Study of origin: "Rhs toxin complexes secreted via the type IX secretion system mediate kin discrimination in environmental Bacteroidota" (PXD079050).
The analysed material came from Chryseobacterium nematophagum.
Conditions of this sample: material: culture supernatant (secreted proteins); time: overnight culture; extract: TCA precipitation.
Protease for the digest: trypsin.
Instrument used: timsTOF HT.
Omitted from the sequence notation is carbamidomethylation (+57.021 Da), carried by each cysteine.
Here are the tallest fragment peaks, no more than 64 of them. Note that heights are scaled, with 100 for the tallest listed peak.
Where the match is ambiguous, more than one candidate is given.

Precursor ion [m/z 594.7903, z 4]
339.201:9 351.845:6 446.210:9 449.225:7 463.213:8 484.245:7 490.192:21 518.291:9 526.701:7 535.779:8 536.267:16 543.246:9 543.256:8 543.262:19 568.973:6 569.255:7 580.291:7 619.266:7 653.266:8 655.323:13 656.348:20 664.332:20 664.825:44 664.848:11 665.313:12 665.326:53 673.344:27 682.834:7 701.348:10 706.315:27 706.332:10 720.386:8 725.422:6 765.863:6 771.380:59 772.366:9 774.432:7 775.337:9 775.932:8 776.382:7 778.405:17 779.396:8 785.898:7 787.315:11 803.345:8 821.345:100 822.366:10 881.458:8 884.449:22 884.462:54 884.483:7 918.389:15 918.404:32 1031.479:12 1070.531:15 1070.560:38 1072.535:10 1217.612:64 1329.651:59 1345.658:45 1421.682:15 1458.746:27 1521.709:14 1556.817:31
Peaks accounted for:
- 656.348: y5
- 771.380: y6
- 884.462: y7
- 1070.531: y8
- 535.779: y8 2+
- 1217.612: y9
- 1345.658: y10
- 673.344: y10 2+
- 449.225: y10 3+
- 1458.746: y11
- 778.405: y12 2+
- 543.256: b5
- 706.315: b6
- 821.345: b7
- 918.404: b8
- 1031.479: b9
- 664.332: y10-H2O 2+
- 664.825: y10-NH3 2+
- 803.345: b7-H2O
- 339.201: internal PLQ
- 490.192: internal PNYD
- 665.326: y10-NH3 2+ isotope
Peptide call: APYPNYDPLQFWIDESHKR
Confidence in the match: 98%
Calculated monoisotopic mass: 2375.1335 Da; Mass error: -0.6 ppm; Backbone bonds with an ion: 10 of 18; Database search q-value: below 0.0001; Residues the ladder does not order: A1-N5, E15-R19